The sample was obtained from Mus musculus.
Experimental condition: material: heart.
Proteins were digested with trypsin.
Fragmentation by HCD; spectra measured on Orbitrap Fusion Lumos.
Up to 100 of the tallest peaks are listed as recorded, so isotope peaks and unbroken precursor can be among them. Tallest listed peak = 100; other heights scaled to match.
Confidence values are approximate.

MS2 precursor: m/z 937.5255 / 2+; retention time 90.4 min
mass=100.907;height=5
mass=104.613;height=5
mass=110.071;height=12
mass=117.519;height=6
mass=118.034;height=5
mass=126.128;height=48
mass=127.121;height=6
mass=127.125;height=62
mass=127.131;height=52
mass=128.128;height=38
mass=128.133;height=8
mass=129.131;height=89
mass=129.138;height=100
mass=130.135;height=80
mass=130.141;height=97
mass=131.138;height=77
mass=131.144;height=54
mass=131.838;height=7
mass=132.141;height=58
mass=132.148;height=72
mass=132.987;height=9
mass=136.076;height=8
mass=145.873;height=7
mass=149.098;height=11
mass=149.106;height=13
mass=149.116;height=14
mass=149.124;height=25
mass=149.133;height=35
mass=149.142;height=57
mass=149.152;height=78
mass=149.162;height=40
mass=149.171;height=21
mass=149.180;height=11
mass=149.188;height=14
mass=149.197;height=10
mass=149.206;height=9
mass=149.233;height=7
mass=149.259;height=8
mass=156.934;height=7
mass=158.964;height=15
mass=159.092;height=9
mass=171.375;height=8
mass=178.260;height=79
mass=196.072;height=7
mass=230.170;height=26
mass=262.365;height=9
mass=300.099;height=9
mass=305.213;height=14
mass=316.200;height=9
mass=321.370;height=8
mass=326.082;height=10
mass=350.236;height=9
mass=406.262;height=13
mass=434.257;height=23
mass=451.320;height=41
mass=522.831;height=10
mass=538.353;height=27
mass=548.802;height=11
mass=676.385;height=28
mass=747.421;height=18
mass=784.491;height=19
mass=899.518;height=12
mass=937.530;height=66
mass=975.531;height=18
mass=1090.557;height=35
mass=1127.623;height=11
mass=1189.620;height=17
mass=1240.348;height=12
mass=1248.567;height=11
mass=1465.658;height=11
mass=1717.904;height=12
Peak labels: 129.14 reporter; 130.14 reporter; 129.13 reporter; 130.14 reporter; 131.14 reporter; 132.15 reporter; 937.53 precursor++; 127.13 reporter; 132.14 reporter; 131.14 reporter; 127.13 reporter; 126.13 reporter; 451.32 y1+; 128.13 reporter; 1090.56 b7+; 676.39 b3+; 538.35 y2+; 434.26 b1+; 784.49 y4+; 747.42 b4+; 975.53 b6+; 1189.62 b8+; 305.21 intact tag; 406.26 a1+; 899.52 y5+; 1127.62 y7+; 128.13 reporter; 127.12 reporter
Interpretation: (+304.21)-ELEALDDVFSK(+304.21)
Chance of being right: 99%
Molecular formula: C72[13C]14H138N14[15N]4O27; Mass error: +1.8 ppm; Intensity explained: 63%; Cleavages seen: 8 of 10; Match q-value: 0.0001; Source protein: Neudesin (Nenf, Q9CQ45); Organism: Mus musculus; Precursor neutral mass: 1873.036 Da; Order not fixed by the main ion series: L2-E3, L5-D6